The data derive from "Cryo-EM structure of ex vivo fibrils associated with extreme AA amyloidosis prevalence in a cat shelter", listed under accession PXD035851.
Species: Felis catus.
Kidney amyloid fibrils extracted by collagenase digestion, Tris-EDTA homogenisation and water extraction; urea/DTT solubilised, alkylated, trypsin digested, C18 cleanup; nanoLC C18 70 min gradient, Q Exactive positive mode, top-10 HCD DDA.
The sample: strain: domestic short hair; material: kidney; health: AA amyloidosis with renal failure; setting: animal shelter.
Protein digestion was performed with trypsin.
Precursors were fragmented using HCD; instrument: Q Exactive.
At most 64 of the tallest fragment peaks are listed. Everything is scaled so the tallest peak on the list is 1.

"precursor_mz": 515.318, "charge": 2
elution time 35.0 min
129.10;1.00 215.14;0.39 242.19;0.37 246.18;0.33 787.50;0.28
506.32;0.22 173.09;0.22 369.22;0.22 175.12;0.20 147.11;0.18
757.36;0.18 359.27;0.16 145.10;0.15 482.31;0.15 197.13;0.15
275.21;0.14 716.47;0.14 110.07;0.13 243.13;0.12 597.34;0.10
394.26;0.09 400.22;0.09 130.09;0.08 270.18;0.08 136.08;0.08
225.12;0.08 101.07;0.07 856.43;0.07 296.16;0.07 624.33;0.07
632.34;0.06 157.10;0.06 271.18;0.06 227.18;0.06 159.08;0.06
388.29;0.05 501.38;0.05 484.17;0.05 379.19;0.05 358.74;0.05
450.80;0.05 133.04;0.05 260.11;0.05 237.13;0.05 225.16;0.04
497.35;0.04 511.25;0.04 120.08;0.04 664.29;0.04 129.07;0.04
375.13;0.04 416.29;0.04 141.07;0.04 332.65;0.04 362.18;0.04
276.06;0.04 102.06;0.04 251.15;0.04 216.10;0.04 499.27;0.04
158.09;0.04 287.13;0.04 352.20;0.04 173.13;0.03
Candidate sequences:
1) ELASQLIKK - confident
Intensity explained: 47%
Bonds covered: 7 of 8
Residues the ladder does not order: S4-Q5
Matched peaks: y1-H2O = 129.10; a2 = 215.14; y7 = 787.50; parent-H2O(2+) = 506.32; y1 = 147.11; y2 = 275.21; y6 = 716.47; b2 = 243.13; y7(2+) = 394.26; internal LASQ = 400.22; y1-NH3 = 130.09; b2-H2O = 225.12; imm Q = 101.07; b3-H2O = 296.16; b6-H2O = 624.33; y3 = 388.29; y4 = 501.38; y6(2+) = 358.74; y8(2+) = 450.80; b5-H2O = 511.25; a1 = 102.06; internal ASQ = 287.13